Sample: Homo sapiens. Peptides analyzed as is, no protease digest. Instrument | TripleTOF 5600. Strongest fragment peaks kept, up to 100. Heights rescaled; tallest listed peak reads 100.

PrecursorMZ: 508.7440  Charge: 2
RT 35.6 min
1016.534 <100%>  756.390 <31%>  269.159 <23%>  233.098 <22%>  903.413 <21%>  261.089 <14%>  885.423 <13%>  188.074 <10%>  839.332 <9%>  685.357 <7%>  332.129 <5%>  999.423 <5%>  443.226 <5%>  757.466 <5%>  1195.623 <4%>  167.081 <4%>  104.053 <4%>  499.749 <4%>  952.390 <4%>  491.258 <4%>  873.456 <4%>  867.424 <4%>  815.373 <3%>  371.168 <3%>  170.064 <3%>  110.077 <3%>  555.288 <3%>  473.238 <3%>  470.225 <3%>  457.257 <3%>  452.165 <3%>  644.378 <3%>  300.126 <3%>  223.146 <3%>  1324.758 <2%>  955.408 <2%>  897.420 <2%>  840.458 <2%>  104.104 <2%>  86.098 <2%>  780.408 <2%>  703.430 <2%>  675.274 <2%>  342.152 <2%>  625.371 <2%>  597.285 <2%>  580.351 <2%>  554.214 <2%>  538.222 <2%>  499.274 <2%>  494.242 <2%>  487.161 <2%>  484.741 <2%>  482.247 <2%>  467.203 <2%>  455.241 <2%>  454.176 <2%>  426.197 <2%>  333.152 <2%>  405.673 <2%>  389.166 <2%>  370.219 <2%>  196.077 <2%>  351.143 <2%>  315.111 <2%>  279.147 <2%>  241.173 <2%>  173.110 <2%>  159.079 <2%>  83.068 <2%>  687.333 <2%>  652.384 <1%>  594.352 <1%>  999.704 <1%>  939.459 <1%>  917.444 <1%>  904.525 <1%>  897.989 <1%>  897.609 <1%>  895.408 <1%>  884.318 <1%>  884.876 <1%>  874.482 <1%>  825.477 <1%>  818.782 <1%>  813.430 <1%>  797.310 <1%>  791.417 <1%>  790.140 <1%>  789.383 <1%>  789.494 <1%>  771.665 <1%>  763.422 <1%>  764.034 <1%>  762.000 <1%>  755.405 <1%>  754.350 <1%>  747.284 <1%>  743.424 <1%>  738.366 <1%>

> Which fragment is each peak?
y7 756.39; y2 269.16; a2 233.10; b2 261.09; y8 885.42; y6 685.36; b3 332.13; y8(2+) 443.23; imm M 104.05; y8-H2O 867.42; imm L/I 86.10; int(ASET) 389.17; y7-H2O 738.37

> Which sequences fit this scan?
MEASETVHL [95%]

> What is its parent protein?
Serine/threonine-protein kinase SMG1 (SMG1, Q96Q15), residues 2838 to 2846.

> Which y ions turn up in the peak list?
y2, y6, y7 and y8.

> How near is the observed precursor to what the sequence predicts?
By calculation the m/z is 508.7395, which means an error of +8.8 ppm.

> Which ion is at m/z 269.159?
It is y2 at m/z 269.159: the last 2 residues (HL), charge 1+.